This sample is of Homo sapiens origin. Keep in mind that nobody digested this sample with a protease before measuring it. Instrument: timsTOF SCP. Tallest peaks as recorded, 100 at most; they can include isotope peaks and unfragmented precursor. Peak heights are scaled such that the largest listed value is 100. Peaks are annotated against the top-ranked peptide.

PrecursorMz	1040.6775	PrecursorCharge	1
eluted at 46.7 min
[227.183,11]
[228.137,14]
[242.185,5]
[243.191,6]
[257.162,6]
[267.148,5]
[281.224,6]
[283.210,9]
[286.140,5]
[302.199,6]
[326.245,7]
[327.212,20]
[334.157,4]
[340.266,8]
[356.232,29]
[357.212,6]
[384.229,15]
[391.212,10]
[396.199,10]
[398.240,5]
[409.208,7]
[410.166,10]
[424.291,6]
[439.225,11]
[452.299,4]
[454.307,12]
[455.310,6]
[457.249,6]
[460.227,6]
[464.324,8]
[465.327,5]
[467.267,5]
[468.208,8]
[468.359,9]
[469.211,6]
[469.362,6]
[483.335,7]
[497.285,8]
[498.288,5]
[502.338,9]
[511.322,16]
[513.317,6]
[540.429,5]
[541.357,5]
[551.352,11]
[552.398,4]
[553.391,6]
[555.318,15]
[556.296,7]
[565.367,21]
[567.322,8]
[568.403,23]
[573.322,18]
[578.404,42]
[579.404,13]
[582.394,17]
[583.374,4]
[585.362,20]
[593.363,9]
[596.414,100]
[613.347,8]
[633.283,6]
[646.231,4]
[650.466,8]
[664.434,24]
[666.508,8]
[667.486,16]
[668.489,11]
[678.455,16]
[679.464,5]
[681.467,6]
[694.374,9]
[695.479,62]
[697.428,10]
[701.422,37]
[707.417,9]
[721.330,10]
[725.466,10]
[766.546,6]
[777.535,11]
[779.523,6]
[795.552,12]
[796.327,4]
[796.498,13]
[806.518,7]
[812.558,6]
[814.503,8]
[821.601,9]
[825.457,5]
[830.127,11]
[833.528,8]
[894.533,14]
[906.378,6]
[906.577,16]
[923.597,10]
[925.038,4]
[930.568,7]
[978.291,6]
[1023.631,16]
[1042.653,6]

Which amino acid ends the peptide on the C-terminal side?
V, that is, valine.

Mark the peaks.
| m/z | ion |
|---|---|
| 573.322 | y5 |
| 701.422 | y6 +K |
| 814.503 | y7 +I |
| 227.183 | b2 +LL |
| 340.266 | b3 +I |
| 468.359 | b4 +K |
| 596.414 | b5 +Q |
| 695.479 | b6 +V |
| 923.597 | b8 +VE |
| 555.318 | y5-H2O |
| 556.296 | y5-NH3 |
| 796.498 | y7-H2O |
| 578.404 | b5-H2O |
| 678.455 | b6-NH3 |
| 777.535 | b7-NH3 |
| 906.577 | b8-NH3 |
| 667.486 | a6 |
| 1023.631 | p-NH3 |
| 356.232 | internal KQV |
| 483.335 | internal LIKQ |
| 469.362 | b4 13C |
| 579.404 | b5-H2O 13C |
| 668.489 | a6 13C |
| 679.464 | b6-NH3 13C |

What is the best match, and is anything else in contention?
LLIKQVVEV (99%)

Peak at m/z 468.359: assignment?
m/z 468.359 = b4; the first 4 residues (LLIK), charge 1+.